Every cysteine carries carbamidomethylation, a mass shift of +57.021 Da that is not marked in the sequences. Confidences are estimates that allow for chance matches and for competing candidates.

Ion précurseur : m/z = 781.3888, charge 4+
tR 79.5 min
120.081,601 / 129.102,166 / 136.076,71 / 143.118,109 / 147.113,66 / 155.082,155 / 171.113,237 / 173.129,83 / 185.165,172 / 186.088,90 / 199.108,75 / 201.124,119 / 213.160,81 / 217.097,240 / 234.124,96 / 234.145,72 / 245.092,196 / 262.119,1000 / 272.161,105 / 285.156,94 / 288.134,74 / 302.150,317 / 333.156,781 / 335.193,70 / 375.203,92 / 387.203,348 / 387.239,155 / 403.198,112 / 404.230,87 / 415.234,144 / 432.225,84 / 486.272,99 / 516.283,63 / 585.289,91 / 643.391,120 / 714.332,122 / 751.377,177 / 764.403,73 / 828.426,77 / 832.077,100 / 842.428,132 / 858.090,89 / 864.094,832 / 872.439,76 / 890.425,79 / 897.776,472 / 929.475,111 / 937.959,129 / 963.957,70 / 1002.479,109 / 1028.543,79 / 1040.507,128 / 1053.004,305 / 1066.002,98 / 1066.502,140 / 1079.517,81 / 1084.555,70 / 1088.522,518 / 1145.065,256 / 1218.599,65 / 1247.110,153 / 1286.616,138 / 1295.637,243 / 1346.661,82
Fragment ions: 120.08 imm. F; 129.10 y1-H2O; 136.08 imm. Y; 143.12 internal AV-CO; 147.11 y1; 155.08 internal PG; 171.11 internal AV; 173.13 internal VT-CO; 186.09 internal NA; 199.11 internal TP; 201.12 internal VT; 234.12 a2; 234.15 y2; 245.09 b2-NH3; 262.12 b2; 272.16 internal AVT; 285.16 internal NAV; 302.15 internal PGF; 333.16 b3; 335.19 y3; 403.20 internal TPGF; 404.23 a4; 415.23 internal PGFI; 432.23 b4; 486.27 internal PGFIA; 585.29 y5; 714.33 y6; 764.40 y13²⁺; 842.43 y7; 864.09 y23³⁺; 872.44 y15²⁺; 897.78 y24³⁺; 937.96 y16²⁺; 1002.48 y17²⁺; 1053.00 y18²⁺; 1079.52 y19-H2O²⁺; 1084.56 y9; 1088.52 y19²⁺; 1145.07 y20²⁺; 1218.60 y21²⁺; 1247.11 y22²⁺; 1286.62 y11; 1295.64 y23²⁺
First choice: FNAVTPGFIATEMTDKLSDEIKESYTSK
Match confidence: 99%
Modified residues: none
Calculated mass: 3121.5165 Da
Matched intensity: 78%
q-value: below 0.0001
Protein's organism: Sulfurospirillum multivorans
Observed mass: 3121.526 Da
Residues whose order the peaks leave open: F1-N2, T14-D15, K16-L17, S18-D19, E20-I21, S24-Y25

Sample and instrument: The study covers Sulfurospirillum multivorans and Sulfurospirillum cavolei NBRC 109482. Proteomics of Sulfurospirillum multivorans and Sulfurospirillum cavolei to study fermentative hydrogen production. Cells were grown on pyruvate alone (fermentation) or pyruvate with fumarate as electron acceptor (respiration), and their proteomes were compared to identify the hydrogenase and enzymes involved in fermentation. Recorded for this sample: material: cells; extract: crude extract, short SDS gel cleanup. Proteins were subjected to digestion with trypsin. Precursors were fragmented using HCD; instrument: Orbitrap Fusion.